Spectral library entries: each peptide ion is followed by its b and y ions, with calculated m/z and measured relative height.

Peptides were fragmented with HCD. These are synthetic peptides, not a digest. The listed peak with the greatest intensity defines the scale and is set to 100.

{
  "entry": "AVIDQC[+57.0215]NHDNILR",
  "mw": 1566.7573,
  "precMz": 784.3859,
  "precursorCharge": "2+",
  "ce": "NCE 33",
  "x": [171.11, 175.12, 284.20, 288.20, 399.22, 401.29, 515.33, 521.25, 585.28, 630.36, 642.79, 699.33, 748.87, 767.42, 881.46, 1041.49, 1053.44, 1167.48, 1169.55, 1284.57, 1397.66],
  "abundance": [81.10, 68.75, 15.41, 28.12, 7.01, 8.50, 68.85, 8.36, 18.74, 49.39, 66.65, 73.97, 16.63, 43.46, 46.12, 66.31, 11.50, 8.87, 52.20, 100.00, 33.25],
  "ann": ["b2", "y1", "b3", "y2", "b4", "y3", "y4", "y8(2+)", "y9(2+)", "y5", "y10(2+)", "y11(2+)", "y12(2+)", "y6", "y7", "y8", "b9", "b10", "y9", "y10", "y11"]
}

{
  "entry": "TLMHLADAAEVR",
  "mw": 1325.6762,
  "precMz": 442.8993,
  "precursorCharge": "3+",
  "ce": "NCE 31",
  "x": [175.12, 215.14, 237.64, 242.12, 273.16, 274.19, 298.66, 334.18, 391.70, 403.23, 427.22, 462.73, 474.27, 483.24, 491.26, 545.30, 556.78, 576.79, 596.32, 613.32, 660.33, 667.36, 731.37, 782.39, 844.45, 853.42, 981.51],
  "abundance": [56.30, 27.78, 5.21, 2.35, 48.95, 100.00, 2.12, 4.34, 2.15, 53.12, 1.94, 2.85, 58.64, 24.98, 53.03, 38.33, 40.62, 1.50, 11.38, 13.96, 53.08, 7.37, 58.64, 17.04, 69.63, 7.51, 4.90],
  "ann": ["y1", "b2", "y4(2+)", "b4(2+)", "y5(2+)", "y2", "b5(2+)", "b6(2+)", "b7(2+)", "y3", "b8(2+)", "b9(2+)", "y4", "b4", "y9(2+)", "y5", "y10(2+)", "b11(2+)", "b5", "y11(2+)", "y6", "b6", "y7", "b7", "y8", "b8", "y9"]
}

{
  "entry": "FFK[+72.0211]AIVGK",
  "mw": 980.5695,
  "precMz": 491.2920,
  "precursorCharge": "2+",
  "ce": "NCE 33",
  "x": [147.11, 204.13, 244.17, 295.14, 303.20, 344.22, 416.29, 417.76, 487.32, 495.26, 566.30, 679.38, 687.44, 834.51],
  "abundance": [26.56, 85.06, 11.46, 10.24, 76.37, 4.18, 33.45, 16.64, 63.77, 32.28, 16.75, 2.44, 100.00, 45.75],
  "ann": ["y1", "y2", "y5(2+)", "b2", "y3", "y6(2+)", "y4", "y7(2+)", "y5", "b3", "b4", "b5", "y6", "y7"]
}

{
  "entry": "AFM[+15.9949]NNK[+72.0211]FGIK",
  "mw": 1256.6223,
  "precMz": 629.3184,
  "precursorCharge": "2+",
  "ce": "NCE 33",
  "x": [147.11, 219.11, 260.20, 317.22, 366.15, 464.29, 480.19, 520.27, 593.80, 594.23, 664.40, 778.45, 794.35, 892.49, 1039.52],
  "abundance": [90.72, 36.65, 14.00, 52.44, 10.00, 62.70, 3.34, 12.68, 6.80, 4.46, 34.57, 36.40, 3.39, 100.00, 63.04],
  "ann": ["y1", "b2", "y2", "y3", "b3", "y4", "b4", "y8(2+)", "y9(2+)", "b5", "y5", "y6", "b6", "y7", "y8"]
}